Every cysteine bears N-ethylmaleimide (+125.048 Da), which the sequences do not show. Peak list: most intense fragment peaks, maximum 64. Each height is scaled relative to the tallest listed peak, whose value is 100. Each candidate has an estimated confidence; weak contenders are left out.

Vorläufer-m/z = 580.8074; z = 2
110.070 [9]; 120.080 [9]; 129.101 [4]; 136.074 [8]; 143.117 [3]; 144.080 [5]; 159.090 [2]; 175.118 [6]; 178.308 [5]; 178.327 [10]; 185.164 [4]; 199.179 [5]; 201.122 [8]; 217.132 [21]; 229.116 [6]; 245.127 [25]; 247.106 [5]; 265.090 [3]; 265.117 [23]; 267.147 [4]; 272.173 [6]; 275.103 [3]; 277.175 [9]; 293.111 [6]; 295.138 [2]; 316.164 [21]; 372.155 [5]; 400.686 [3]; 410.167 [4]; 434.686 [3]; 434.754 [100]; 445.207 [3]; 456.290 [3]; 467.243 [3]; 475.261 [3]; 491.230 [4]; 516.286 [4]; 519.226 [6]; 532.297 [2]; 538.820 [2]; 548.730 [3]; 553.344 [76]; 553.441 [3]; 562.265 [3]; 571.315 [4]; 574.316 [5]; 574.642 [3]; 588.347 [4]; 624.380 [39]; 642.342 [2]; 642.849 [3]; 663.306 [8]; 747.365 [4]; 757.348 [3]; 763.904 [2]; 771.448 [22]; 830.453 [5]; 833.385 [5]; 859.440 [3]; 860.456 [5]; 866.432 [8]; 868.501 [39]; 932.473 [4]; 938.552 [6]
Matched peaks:
y1 +R	175.118
y4 +PAL	456.290
y5 +P	553.344
y5 2+	277.175
y6 +A	624.380
y7 +F	771.448
y8 +P	868.501
y8 2+	434.754
y9 2+ +Y	516.286
b2 +EY	293.111
b2-H2O	275.103
b3-H2O	372.155
b4-H2O	519.226
a2	265.117
PF-CO internal	217.132
PF internal	245.127
PFA internal	316.164
Imm-F	120.080
Imm-Y	136.074
Candidates, best first:
* EYPFAPPALR	very strong
Formula: C56H81N13O14; Precursor mass error: -2.0 ppm; Explained intensity: 69%; Bond coverage: 7 of 9; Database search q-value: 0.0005; Neutral mass: 1159.600 Da; Residues the ladder does not order: P7-L9
Probably co-isolated: FFDYLAASAR/2 at m/z 580.79, with b3 410.167, y5 475.261, y6 588.347, b6 757.348, y8 866.432

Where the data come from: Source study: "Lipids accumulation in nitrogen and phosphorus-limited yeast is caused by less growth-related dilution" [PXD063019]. The study's record names Yarrowia lipolytica and Rhodotorula toruloides. Sample details: strain: IFO0880; material: cells; method: label-free data-dependent acquisition, Orbitrap Fusion Lumos. Digest: trypsin. Fragmentation: HCD.